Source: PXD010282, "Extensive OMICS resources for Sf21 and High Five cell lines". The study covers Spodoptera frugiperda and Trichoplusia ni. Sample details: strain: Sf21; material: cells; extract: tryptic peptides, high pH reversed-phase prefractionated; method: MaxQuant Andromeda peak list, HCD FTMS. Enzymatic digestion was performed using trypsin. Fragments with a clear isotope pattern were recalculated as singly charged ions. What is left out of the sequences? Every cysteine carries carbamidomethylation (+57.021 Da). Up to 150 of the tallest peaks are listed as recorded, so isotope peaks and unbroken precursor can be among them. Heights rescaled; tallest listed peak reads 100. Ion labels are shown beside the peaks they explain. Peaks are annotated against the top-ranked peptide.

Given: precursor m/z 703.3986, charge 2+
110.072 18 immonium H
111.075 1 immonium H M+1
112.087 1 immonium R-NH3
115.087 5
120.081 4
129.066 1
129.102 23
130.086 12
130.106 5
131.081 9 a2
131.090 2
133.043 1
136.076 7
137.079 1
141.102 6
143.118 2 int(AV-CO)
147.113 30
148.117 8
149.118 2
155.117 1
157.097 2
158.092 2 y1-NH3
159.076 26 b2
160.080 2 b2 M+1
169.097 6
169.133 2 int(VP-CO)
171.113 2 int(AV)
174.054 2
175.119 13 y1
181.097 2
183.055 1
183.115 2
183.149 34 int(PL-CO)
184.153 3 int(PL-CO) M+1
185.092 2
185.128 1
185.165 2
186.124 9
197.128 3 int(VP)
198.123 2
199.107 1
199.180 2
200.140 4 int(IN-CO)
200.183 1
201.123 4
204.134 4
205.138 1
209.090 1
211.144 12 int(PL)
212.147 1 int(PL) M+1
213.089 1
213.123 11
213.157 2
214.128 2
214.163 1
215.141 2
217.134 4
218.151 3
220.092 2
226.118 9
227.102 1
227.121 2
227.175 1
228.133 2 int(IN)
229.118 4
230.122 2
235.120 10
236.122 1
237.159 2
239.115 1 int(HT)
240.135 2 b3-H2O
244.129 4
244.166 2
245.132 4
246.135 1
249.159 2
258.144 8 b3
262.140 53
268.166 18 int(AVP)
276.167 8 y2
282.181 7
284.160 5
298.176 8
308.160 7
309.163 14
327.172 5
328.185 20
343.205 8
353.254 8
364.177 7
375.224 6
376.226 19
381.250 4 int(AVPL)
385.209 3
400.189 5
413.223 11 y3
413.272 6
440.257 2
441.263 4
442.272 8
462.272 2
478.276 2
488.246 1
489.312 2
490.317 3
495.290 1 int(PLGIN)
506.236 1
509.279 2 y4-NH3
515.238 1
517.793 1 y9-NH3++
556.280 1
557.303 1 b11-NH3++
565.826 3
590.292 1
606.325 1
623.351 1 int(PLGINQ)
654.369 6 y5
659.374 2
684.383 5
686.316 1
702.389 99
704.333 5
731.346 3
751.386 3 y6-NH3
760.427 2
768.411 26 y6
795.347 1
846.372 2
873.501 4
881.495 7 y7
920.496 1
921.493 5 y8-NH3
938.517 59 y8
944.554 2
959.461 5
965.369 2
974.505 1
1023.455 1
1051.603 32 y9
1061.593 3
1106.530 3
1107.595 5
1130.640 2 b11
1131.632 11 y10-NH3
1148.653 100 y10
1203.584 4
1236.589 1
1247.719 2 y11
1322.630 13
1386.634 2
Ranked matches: {"SAVPLGINQLHTR": "99%"}
Calculated mass: 1404.7837 Da
Error: -0.8 ppm
Cleavages seen: 10 of 12